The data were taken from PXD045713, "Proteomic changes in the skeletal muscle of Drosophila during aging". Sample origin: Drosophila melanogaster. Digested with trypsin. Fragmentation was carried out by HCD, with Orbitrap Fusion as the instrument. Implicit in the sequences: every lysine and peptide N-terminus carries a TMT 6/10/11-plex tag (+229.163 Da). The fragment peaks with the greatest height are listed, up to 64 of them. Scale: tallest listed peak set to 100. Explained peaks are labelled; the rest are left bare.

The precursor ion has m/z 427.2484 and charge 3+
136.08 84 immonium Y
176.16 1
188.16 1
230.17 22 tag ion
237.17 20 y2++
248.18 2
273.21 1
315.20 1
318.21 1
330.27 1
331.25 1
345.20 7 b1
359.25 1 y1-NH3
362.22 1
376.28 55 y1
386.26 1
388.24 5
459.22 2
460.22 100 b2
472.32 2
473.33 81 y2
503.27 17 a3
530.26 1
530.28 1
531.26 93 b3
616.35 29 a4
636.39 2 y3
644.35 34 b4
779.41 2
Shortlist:
- DDALYPK [99%]
PTMs: only the fixed ones; Molecular formula: C53[13C]8H96N10[15N]2O17; From protein: Inactive glutathione S-transferase D3 (GstD3, Q9VG97); Organism: Drosophila melanogaster; Precursor neutral mass: 1278.723 Da